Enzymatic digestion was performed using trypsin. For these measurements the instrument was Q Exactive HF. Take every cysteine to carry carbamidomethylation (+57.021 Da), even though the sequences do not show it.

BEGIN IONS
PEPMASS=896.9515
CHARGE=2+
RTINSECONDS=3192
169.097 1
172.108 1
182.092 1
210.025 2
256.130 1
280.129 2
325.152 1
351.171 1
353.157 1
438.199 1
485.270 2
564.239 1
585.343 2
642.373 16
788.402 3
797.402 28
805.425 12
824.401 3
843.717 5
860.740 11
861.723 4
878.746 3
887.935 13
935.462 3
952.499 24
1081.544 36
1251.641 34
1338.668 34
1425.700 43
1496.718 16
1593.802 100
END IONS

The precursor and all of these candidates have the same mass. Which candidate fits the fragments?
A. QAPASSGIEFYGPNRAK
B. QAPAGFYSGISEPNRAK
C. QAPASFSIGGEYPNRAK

A, which is QAPASSGIEFYGPNRAK. Matching the b and y ions to the spectrum gives 10 for A, 4 for B and 5 for C.

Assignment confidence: firm, 99%
Interpreted peaks: y5 at 585.343, y6 at 642.373, y7 at 805.425, y8 at 952.499, y9 at 1081.544, y11 at 1251.641, y12 at 1338.668, y13 at 1425.700, y15 at 1593.802, y15++ at 797.402, y7-NH3 at 788.402, y8-NH3 at 935.462, y16-NH3++ at 824.401, b2-H2O at 182.092, b3-NH3 at 280.129, b4-NH3 at 351.171, b5-NH3 at 438.199, a2 at 172.108, prec-H2O++ at 887.935, internal AP at 169.097, internal PAS at 256.130